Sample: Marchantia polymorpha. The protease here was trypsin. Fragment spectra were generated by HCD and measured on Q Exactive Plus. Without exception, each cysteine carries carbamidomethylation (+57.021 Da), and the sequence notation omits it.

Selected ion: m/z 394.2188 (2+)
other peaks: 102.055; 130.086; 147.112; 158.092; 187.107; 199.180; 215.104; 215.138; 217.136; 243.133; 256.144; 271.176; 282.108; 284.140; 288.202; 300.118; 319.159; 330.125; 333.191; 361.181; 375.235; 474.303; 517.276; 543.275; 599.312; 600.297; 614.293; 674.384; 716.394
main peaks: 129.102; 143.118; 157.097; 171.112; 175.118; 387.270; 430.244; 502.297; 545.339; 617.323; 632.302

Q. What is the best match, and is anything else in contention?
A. AVDDVLR, 0.99

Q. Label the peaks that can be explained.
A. 175.118 y(1), 288.202 y(2), 387.270 y(3), 502.297 y(4), 617.323 y(5), 716.394 y(6), 171.112 b(2), 158.092 y(1)-17, 271.176 y(2)-17, 599.312 y(5)-18, 600.297 y(5)-17, 143.118 a(2), 187.107 internal VD-28, 215.104 internal VD

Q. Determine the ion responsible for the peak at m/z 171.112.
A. m/z 171.112, ion b(2), the first 2 residues (AV), charge 1+.